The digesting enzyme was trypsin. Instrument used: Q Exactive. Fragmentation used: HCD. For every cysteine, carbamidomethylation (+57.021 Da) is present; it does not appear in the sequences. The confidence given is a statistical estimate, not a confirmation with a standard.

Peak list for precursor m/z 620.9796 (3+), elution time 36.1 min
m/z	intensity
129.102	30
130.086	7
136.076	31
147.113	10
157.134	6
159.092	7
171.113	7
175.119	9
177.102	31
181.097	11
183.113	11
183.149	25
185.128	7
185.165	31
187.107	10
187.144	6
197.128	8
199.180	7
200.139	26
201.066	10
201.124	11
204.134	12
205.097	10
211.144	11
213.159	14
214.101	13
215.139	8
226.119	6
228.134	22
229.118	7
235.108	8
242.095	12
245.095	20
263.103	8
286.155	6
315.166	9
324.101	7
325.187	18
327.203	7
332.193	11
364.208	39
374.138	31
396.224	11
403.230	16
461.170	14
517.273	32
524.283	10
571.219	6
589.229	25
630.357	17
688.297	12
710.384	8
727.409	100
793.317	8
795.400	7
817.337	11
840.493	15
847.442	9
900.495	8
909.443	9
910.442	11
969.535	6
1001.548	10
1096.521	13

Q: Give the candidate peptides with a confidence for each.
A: {"GFPM(+15.99)ESQVELPLNAQGK": "99%"}

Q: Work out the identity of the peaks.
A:
y1-H2O	129.10
y1-NH3	130.09
y1	147.11
a2	177.10
y2-NH3	187.11
y2	204.13
b2	205.10
y3-NH3	315.17
internal PLN	325.19
y3	332.19
y7^2	364.21
internal PM(+15.99)E	374.14
internal PLNA	396.22
y4	403.23
internal PM(+15.99)ES	461.17
y5	517.27
internal PLNAQ	524.28
internal PM(+15.99)ESQ	589.23
y6	630.36
internal PM(+15.99)ESQV	688.30
y7-NH3	710.38
y7	727.41
b7	793.32
y8	840.49
y9	969.54